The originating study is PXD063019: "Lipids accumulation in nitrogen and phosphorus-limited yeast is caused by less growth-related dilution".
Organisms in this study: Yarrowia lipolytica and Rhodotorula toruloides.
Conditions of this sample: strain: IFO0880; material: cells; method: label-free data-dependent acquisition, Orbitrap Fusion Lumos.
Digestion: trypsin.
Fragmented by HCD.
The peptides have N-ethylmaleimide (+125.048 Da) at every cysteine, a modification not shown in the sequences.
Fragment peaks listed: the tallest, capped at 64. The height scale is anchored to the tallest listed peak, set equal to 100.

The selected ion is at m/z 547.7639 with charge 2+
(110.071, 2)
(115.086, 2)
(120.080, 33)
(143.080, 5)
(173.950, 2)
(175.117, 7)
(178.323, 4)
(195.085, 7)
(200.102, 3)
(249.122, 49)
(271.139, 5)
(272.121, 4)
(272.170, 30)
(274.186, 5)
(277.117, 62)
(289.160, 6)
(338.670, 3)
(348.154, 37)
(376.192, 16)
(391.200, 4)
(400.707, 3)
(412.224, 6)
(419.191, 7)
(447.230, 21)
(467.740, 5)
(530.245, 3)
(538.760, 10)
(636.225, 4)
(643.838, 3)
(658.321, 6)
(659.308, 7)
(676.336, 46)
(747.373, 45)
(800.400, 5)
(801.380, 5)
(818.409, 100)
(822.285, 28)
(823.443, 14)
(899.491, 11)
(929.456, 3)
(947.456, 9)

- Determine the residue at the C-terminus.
  R (arginine).

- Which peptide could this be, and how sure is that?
  #1 FEAAQTASGGR | 99%

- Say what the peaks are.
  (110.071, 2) ?
(115.086, 2) internal AA-CO
(120.080, 33) F immonium
(143.080, 5) internal AA
(173.950, 2) ?
(175.117, 7) y1
(178.323, 4) ?
(195.085, 7) ?
(200.102, 3) internal AQ
(249.122, 49) a2
(271.139, 5) internal AAQ
(272.121, 4) internal EAA
(272.170, 30) ?
(274.186, 5) ?
(277.117, 62) b2
(289.160, 6) y3
(338.670, 3) y7 2+
(348.154, 37) b3
(376.192, 16) y4
(391.200, 4) ?
(400.707, 3) y9-H2O 2+
(412.224, 6) ?
(419.191, 7) b4
(447.230, 21) y5
(467.740, 5) ?
(530.245, 3) ?
(538.760, 10) prec-H2O 2+
(636.225, 4) ?
(643.838, 3) ?
(658.321, 6) y7-H2O
(659.308, 7) y7-NH3
(676.336, 46) y7
(747.373, 45) y8
(800.400, 5) y9-H2O
(801.380, 5) y9-NH3
(818.409, 100) y9
(822.285, 28) ?
(823.443, 14) ?
(899.491, 11) ?
(929.456, 3) ?
(947.456, 9) y10